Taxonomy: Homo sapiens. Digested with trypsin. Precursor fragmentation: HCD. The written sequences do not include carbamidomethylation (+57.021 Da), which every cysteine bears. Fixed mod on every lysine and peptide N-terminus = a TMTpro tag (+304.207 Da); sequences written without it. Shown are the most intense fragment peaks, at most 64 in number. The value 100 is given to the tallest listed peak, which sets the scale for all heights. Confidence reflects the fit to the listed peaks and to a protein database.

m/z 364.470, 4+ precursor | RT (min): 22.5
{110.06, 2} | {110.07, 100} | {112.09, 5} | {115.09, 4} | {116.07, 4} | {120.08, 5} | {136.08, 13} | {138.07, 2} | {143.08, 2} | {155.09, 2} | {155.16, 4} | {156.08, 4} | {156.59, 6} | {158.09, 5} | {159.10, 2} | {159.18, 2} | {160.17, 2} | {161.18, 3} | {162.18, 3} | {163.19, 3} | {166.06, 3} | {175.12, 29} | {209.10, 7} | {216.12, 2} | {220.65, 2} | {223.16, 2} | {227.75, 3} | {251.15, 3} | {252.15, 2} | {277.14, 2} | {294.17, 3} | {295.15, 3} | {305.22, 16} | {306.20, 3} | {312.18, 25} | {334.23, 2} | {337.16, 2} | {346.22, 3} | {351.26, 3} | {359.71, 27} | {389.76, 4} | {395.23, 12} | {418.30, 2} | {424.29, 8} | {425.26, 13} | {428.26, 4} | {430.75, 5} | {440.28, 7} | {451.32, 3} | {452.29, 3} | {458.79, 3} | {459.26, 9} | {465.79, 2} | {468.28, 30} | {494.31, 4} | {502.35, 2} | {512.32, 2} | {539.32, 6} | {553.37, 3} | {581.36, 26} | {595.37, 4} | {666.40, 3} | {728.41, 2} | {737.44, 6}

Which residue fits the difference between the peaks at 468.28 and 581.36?
For a gap of 113.08, the match is leucine or isoleucine (L/I), with residue mass 113.08.

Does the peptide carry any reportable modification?
Negative.

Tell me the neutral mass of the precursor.
First m/z − 1.00728, then × 4: 1453.851 Da.

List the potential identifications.
YIHAAGIIHR
Reliability: almost certain, 99%
Runners-up: -

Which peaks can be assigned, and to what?
m/z 110.07: immonium H
m/z 468.28: b1
m/z 175.12: y1
m/z 359.71: b3^2
m/z 581.36: b2
m/z 312.18: y2
m/z 305.22: tag ion
m/z 425.26: y3
m/z 136.08: immonium Y
m/z 395.23: b4^2
m/z 459.26: b6^2
m/z 440.28: a1
m/z 209.10: int(HA)
m/z 156.59: y2^2
m/z 737.44: y7
m/z 430.75: b5^2
m/z 112.09: immonium R-NH3
m/z 158.09: y1-NH3
m/z 115.09: int(AA-CO)
m/z 595.37: y5
m/z 666.40: y6
m/z 251.15: int(IH)
m/z 295.15: y2-NH3
m/z 294.17: y2-H2O
m/z 553.37: a2
m/z 143.08: int(AA)
m/z 223.16: int(IH-CO)
m/z 337.16: int(HAAG)

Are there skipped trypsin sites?
No missed sites.

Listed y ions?
y1, y2, y3, y5, y6 and y7.

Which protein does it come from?
Mitogen-activated protein kinase 12 (MAPK12, P53778), residues 143 to 152.

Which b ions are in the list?
b1, b2, b3, b4, b5 and b6.